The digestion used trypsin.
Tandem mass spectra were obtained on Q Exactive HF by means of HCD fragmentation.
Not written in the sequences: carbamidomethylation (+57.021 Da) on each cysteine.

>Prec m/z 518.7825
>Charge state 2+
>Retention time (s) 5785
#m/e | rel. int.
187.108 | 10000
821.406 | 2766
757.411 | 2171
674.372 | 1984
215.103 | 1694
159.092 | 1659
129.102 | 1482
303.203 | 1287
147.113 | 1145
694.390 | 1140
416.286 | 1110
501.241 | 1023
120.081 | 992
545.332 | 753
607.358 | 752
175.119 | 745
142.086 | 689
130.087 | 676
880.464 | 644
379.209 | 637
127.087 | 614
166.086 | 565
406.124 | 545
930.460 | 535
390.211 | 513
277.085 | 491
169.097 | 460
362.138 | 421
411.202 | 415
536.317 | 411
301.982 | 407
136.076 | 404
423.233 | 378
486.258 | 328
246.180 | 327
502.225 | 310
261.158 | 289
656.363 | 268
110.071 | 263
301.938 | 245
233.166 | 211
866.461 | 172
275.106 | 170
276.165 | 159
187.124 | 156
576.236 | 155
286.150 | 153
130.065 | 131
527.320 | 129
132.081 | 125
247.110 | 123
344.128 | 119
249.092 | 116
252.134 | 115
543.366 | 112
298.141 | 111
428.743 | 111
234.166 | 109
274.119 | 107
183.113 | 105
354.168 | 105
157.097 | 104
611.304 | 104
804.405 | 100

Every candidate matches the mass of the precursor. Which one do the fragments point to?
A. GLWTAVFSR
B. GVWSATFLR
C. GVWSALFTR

C

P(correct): 99%
What each peak is:
120.081	imm. F
129.102	a2
157.097	b2
159.092	imm. W
175.119	y1
276.165	y2
423.233	y3
501.241	b5
536.317	y4
607.358	y5
694.390	y6
880.464	y7